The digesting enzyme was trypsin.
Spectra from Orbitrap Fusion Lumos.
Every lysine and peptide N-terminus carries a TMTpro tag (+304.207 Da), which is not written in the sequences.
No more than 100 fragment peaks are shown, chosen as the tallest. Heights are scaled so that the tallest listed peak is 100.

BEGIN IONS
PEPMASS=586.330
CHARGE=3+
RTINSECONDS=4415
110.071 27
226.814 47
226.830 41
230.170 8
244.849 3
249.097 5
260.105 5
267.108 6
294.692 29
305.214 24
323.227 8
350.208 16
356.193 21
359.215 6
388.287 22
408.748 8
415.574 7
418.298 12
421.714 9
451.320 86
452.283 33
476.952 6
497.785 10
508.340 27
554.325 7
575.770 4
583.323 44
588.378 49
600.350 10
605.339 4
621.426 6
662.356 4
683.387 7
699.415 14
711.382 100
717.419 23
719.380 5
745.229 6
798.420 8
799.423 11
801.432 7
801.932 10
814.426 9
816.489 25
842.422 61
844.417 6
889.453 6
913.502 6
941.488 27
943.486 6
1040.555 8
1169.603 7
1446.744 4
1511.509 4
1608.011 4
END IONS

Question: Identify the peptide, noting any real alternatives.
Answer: FMQMVVEHK
P(correct): 99%
Other contenders: none

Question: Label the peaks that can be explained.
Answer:
711.38,b3
451.32,y1
842.42,b4
588.38,y2
583.32,b2
452.28,b1
294.69,y2^2
110.07,Imm-H
941.49,b5
816.49,y4
305.21,whole tag
717.42,y3
350.21,y3-H2O^2
699.42,y3-H2O
814.43,a4
1040.56,b6
408.75,y4^2
1169.60,b7
683.39,a3
913.50,a5
359.22,y3^2
267.11,internal EH
249.10,internal EH-H2O
260.11,internal MQ

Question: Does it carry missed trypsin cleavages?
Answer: No.

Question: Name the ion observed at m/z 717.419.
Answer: Ion y3 is the peak at m/z 717.419: the last 3 residues (EHK), charge 1+.